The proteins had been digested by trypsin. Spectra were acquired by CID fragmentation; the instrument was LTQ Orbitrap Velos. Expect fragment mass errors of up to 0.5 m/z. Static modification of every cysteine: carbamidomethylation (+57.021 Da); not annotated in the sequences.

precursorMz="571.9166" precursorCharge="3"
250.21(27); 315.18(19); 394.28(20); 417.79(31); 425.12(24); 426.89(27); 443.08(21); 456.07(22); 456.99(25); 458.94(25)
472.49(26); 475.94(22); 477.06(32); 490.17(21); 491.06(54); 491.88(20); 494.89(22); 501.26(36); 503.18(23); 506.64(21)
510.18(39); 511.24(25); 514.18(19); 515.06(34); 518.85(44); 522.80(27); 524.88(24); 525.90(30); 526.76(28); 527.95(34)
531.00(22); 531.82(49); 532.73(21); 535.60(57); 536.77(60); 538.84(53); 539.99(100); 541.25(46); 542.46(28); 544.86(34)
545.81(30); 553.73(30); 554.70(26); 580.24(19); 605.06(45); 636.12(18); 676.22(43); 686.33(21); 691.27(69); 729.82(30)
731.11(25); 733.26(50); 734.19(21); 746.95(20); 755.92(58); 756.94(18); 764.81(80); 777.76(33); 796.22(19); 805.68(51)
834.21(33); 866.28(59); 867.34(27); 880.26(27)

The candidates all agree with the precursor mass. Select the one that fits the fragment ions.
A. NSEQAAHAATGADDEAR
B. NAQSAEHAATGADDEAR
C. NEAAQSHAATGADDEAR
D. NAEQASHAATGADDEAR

D

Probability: 99%
Fragment assignments: 315.18 is b3; 417.79 is y8^2; 425.12 is b4-H2O; 443.08 is b4; 490.17 is y4; 491.06 is b10^2; 514.18 is b5; 605.06 is y5; 636.12 is y13^2; 676.22 is y6; 733.26 is y7; 734.19 is y7+i; 764.81 is y15^2; 834.21 is y8; 880.26 is b9